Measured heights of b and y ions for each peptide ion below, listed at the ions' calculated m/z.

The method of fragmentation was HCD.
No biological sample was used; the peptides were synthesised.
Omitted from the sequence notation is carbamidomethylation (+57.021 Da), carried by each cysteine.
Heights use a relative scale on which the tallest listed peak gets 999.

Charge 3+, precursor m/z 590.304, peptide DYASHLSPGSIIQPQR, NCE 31
  [175.119, 696] = y1
  [200.619, 38] = y3++
  [264.648, 55] = y4++
  [279.098, 24] = b2
  [303.178, 51] = y2
  [400.230, 999] = y3
  [498.285, 77] = y9++
  [528.289, 606] = y4
  [564.770, 12] = b11++
  [574.226, 28] = b5
  [598.343, 40] = y11++
  [621.312, 74] = b12++
  [641.373, 700] = y5
  [687.310, 158] = b6
  [733.867, 9] = b14++
  [754.457, 83] = y6
  [774.342, 459] = b7
  [797.897, 16] = b15++
  [827.439, 22] = y15++
  [841.489, 70] = y7
  [898.510, 32] = y8
  [928.416, 30] = b9
  [995.563, 6] = y9
  [1015.448, 227] = b10
  [1082.595, 89] = y10
  [1128.532, 143] = b11

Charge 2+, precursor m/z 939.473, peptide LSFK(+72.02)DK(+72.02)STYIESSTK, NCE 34
  [147.113, 388] = y1
  [201.123, 572] = b2
  [335.193, 229] = y3
  [348.192, 235] = b3
  [422.225, 689] = y4
  [551.267, 729] = y5
  [664.343, 510] = b10++
  [664.351, 510] = y6
  [827.415, 465] = y7
  [928.462, 323] = y8
  [1015.494, 713] = y9
  [1215.610, 399] = y10
  [1330.637, 999] = y11

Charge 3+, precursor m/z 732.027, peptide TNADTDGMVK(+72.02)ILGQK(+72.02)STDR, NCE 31
  [175.119, 371] = y1
  [216.098, 174] = b2
  [287.135, 70] = b3
  [290.146, 73] = y2
  [391.194, 74] = y3
  [402.162, 63] = b4
  [403.704, 57] = y6++
  [432.215, 101] = y7++
  [478.226, 371] = y4
  [488.757, 103] = y8++
  [545.299, 19] = y9++
  [553.245, 78] = b10++
  [618.237, 35] = b6
  [666.329, 14] = b12++
  [675.258, 74] = b7
  [678.342, 284] = y5
  [806.299, 116] = b8
  [806.400, 169] = y6
  [858.927, 11] = b15++
  [863.422, 999] = y7
  [905.367, 254] = b9
  [976.506, 630] = y8
  [1047.013, 6] = y18++
  [1089.590, 320] = y9
  [1105.483, 130] = b10
  [1218.567, 33] = b11
  [1289.706, 86] = y10

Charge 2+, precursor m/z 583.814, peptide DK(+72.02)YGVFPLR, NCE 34
  [175.119, 133] = y1
  [288.203, 19] = y2
  [316.150, 402] = b2
  [385.256, 214] = y3
  [479.214, 88] = b3
  [532.324, 261] = y4
  [536.235, 34] = b4
  [631.393, 84] = y5
  [635.304, 6] = b5
  [688.414, 710] = y6
  [851.477, 999] = y7

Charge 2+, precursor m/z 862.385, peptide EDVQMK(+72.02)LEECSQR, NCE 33
  [175.119, 500] = y1
  [245.077, 999] = b2
  [344.145, 144] = b3
  [390.210, 265] = y3
  [472.204, 353] = b4

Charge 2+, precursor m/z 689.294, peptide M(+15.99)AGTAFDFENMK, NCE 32
  [147.113, 306] = y1
  [219.080, 999] = b2
  [276.101, 196] = b3
  [278.153, 133] = y2
  [377.149, 162] = b4
  [392.196, 485] = y3
  [448.186, 123] = b5
  [465.705, 10] = y7++
  [501.223, 29] = y8++
  [521.239, 182] = y4
  [595.254, 24] = b6
  [668.307, 391] = y5
  [783.334, 485] = y6
  [930.403, 747] = y7
  [1001.440, 486] = y8
  [1102.487, 194] = y9
  [1159.509, 354] = y10
  [1230.546, 104] = y11

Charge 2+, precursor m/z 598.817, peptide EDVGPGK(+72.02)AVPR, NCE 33
  [175.119, 109] = y1
  [245.077, 426] = b2
  [272.172, 531] = y2
  [321.700, 17] = y5++
  [344.145, 30] = b3
  [350.211, 5] = y6++
  [371.240, 155] = y3
  [398.737, 653] = y7++
  [401.167, 24] = b4
  [427.248, 281] = y8++
  [442.277, 422] = y4
  [476.782, 34] = y9++
  [642.393, 125] = y5
  [699.415, 303] = y6
  [755.357, 11] = b7
  [796.468, 761] = y7
  [826.394, 13] = b8
  [853.489, 999] = y8
  [952.557, 137] = y9
  [1067.584, 16] = y10

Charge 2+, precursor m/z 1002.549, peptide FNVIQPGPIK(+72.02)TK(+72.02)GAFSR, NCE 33
  [175.119, 131] = y1
  [262.119, 999] = b2
  [262.151, 45] = y2
  [361.187, 664] = b3
  [409.219, 32] = y3
  [474.271, 90] = b4
  [537.278, 108] = y5
  [602.330, 27] = b5
  [624.851, 41] = y10++
  [701.888, 159] = y12++
  [737.394, 68] = y6
  [838.442, 110] = y7
  [1038.558, 63] = y8
  [1248.695, 45] = y10
  [1305.716, 62] = y11
  [1402.769, 673] = y12
  [1530.828, 93] = y13

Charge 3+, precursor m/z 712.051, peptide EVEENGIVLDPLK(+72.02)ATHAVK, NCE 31
  [147.113, 669] = y1
  [229.118, 580] = b2
  [246.181, 93] = y2
  [317.218, 109] = y3
  [358.161, 196] = b3
  [413.743, 53] = y7++
  [454.277, 223] = y4
  [518.811, 704] = y9++
  [555.325, 214] = y5
  [576.325, 270] = y10++
  [626.362, 432] = y6
  [632.867, 220] = y11++
  [658.268, 76] = b6
  [682.401, 383] = y12++
  [738.943, 41] = y13++
  [754.896, 47] = b13++
  [767.454, 135] = y14++
  [771.352, 39] = b7
  [824.475, 70] = y15++
  [826.478, 326] = y7
  [840.938, 83] = b15++
  [870.420, 207] = b8
  [909.468, 256] = b16++
  [939.562, 37] = y8
  [944.986, 153] = b17++
  [953.518, 38] = y17++
  [994.520, 13] = b18++
  [1036.615, 999] = y9
  [1098.531, 31] = b10
  [1151.642, 577] = y10
  [1264.726, 420] = y11
  [1363.794, 309] = y12

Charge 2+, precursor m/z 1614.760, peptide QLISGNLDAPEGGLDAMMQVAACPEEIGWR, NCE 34
  [175.119, 366] = y1
  [242.150, 274] = b2
  [355.234, 230] = b3
  [418.220, 465] = y3
  [531.304, 282] = y4
  [660.346, 185] = y5
  [886.442, 999] = y7
  [1046.472, 461] = y8
  [1117.510, 470] = y9
  [1188.547, 808] = y10
  [1287.615, 262] = y11
  [1415.674, 203] = y12
  [1546.714, 139] = y13

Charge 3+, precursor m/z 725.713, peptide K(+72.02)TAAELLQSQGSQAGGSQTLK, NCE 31
  [147.113, 259] = y1
  [187.108, 1] = b3++
  [260.197, 87] = y2
  [287.148, 29] = b5++
  [302.171, 197] = b2
  [317.182, 2] = y6++
  [343.690, 48] = b6++
  [345.693, 4] = y7++
  [361.245, 148] = y3
  [373.208, 265] = b3
  [381.211, 10] = y8++
  [400.232, 207] = b7++
  [444.245, 151] = b4
  [445.241, 35] = y9++
  [464.261, 45] = b8++
  [488.757, 3] = y10++
  [489.303, 58] = y4
  [507.777, 95] = b9++
  [517.267, 8] = y11++
  [571.806, 17] = b10++
  [573.288, 336] = b5
  [576.335, 66] = y5
  [600.317, 153] = b11++
  [624.813, 27] = y13++
  [633.357, 187] = y6
  [686.372, 726] = b6
  [688.842, 29] = y14++
  [690.378, 999] = y7
  [743.381, 58] = b14++
  [745.384, 24] = y15++
  [761.415, 828] = y8
  [799.456, 227] = b7
  [800.402, 17] = b16++
  [889.474, 154] = y9
  [927.515, 131] = b8
  [937.484, 2] = y19++
  [976.506, 223] = y10
  [1014.547, 14] = b9
  [1015.013, 5] = b20++
  [1033.527, 626] = y11
  [1142.605, 23] = b10
  [1161.586, 74] = y12
  [1199.627, 7] = b11
  [1248.618, 204] = y13
  [1376.676, 3] = y14

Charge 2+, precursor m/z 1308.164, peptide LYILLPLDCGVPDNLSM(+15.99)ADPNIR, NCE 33
  [175.119, 153] = y1
  [277.155, 636] = b2
  [390.239, 691] = b3
  [499.299, 999] = y4
  [503.323, 263] = b4
  [1146.557, 75] = y10
  [1358.637, 309] = y12

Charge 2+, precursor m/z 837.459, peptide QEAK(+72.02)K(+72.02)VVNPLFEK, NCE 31
  [147.113, 264] = y1
  [258.108, 999] = b2
  [276.155, 250] = y2
  [329.146, 476] = b3
  [374.205, 28] = y6++
  [423.224, 274] = y3
  [464.261, 11] = b7++
  [529.262, 207] = b4
  [536.308, 42] = y4
  [573.332, 51] = y9++
  [633.361, 579] = y5
  [673.390, 39] = y10++
  [699.885, 16] = b11++
  [729.378, 64] = b5
  [747.404, 303] = y6
  [828.446, 376] = b6
  [846.472, 374] = y7
  [927.515, 43] = b7
  [945.540, 408] = y8
  [1041.557, 20] = b8
  [1145.656, 393] = y9
  [1251.694, 7] = b10
  [1345.773, 80] = y10
  [1398.763, 6] = b11
  [1416.810, 124] = y11
  [1527.805, 24] = b12

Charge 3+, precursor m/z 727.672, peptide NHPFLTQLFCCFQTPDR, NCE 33
  [175.119, 643] = y1
  [252.109, 415] = b2
  [387.199, 680] = y3
  [476.256, 135] = b8++
  [488.246, 547] = y4
  [496.230, 161] = b4
  [609.314, 478] = b5
  [616.305, 414] = y5
  [710.362, 137] = b6
  [763.373, 483] = y6
  [838.421, 665] = b7
  [923.404, 713] = y7
  [951.505, 730] = b8
  [1083.435, 999] = y8
  [1098.573, 205] = b9
  [1230.503, 522] = y9
  [1258.604, 89] = b10
  [1343.587, 100] = y10